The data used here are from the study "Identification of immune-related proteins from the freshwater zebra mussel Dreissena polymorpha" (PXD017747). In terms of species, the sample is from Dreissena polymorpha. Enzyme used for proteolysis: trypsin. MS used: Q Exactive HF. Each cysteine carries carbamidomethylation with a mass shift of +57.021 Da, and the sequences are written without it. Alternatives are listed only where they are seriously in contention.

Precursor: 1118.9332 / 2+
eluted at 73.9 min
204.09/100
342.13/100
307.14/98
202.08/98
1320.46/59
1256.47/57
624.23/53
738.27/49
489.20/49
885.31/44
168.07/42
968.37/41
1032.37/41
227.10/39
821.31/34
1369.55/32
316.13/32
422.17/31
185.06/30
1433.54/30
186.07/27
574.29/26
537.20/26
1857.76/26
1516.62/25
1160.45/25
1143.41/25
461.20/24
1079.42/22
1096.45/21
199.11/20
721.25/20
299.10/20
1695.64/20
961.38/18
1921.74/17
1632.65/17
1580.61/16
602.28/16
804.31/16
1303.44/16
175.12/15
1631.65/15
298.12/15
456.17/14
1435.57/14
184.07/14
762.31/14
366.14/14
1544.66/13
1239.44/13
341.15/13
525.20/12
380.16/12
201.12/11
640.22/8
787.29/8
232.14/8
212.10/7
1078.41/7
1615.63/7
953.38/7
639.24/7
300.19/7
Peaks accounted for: y2 307.14, y3 422.17, y4 537.20, y5 624.23, y6 738.27, y7 885.31, y8 1032.37, y9 1160.45, y10 1320.46, y11 1433.54, y12 1580.61, y13 1695.64, y15 1921.74, y15++ 961.38, b2 202.08, b3 316.13, b7 804.31, y6-NH3 721.25, y7-CH4SO 821.31, y8-CH4SO 968.37, y9-NH3 1143.41, y10-CH4SO 1256.47, y10-NH3 1303.44, y11-CH4SO 1369.55, y12-CH4SO 1516.62, y13-CH4SO 1631.65, b2-H2O 184.07, b2-NH3 185.06, b3-H2O 298.12, b3-NH3 299.10, b5-NH3 525.20, b6-H2O 639.24, b6-NH3 640.22, b7-NH3 787.29, int PE-CO 199.11, int NP 212.10, int PE 227.10, int NPE 341.15, int PED 342.13, int NPED 456.17, int PEDF 489.20, int PEDFL 602.28, int PEDFLC 762.31, y13-CH4SO iso1 1632.65
Proposed peptides:
1. NSNPEDFLCQFM[+15.9949]NSDDCK (99%)
Modified residues: oxidation on M12
Monoisotopic mass: 2235.8507 Da
Precursor mass error: +0.5 ppm
Share of listed intensity explained: 76%
Cleavages seen: 14 of 17
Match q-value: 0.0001
Protein: Platelet-derived growth factor (PDGF) family profile domain-containing protein (DPMN_116218, A0A9D4QTC7)
Taxon: Dreissena polymorpha
Precursor neutral mass: 2235.852 Da
Residues the ladder does not order: N1-S2, P4-E5, C17-K18